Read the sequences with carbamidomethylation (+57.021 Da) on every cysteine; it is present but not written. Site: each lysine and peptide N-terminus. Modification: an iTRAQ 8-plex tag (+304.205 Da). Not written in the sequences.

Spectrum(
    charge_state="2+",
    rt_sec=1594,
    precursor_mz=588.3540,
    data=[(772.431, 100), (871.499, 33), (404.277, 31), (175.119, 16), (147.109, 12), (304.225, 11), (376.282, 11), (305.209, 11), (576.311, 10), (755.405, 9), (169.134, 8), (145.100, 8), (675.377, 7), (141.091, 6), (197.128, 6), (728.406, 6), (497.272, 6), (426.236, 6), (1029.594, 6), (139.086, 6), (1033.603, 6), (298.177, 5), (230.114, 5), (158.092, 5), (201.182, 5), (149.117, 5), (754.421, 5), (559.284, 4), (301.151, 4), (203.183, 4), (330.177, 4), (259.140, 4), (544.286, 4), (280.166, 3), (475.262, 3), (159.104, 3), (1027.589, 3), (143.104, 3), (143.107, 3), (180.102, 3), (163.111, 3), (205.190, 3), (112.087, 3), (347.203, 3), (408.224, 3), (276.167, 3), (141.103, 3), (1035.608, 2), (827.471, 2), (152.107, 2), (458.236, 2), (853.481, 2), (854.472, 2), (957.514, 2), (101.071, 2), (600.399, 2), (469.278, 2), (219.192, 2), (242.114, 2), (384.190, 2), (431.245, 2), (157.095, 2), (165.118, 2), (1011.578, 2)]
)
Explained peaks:
ion	m/z
y1 +R	175.119
y2 +T	276.167
y3 +A	347.203
y4 +Q	475.262
y5 +T	576.311
y6 +V	675.377
y7 +P	772.431
b1 +V	404.277
b3 +PV	600.399
y1-NH3	158.092
y2-NH3	259.140
y3-NH3	330.177
y4-NH3	458.236
y5-NH3	559.284
y7-H2O	754.421
y7-NH3	755.405
a1	376.282
internal PV-CO	169.134
internal PV	197.128
internal TQ	230.114
internal PVT-H2O	280.166
internal PVT	298.177
internal TQA	301.151
internal PVTQ	426.236
internal PVTQA	497.272
immonium Q	101.071
immonium R-NH3	112.087
Sequence: VPVTQATR
Confidence in the match: 99%
Error: -3.6 ppm | Bond coverage: 7 of 7 | Neutral mass: 1174.693 Da

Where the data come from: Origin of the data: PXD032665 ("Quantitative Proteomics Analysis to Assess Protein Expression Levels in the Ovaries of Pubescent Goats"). organism=Capra hircus. Sample details: strain: Anhui white goat; material: ovary; itraq mix: prepubertal and pubertal ovaries. Proteins were proteolysed with trypsin. Source instrument: Q Exactive HF.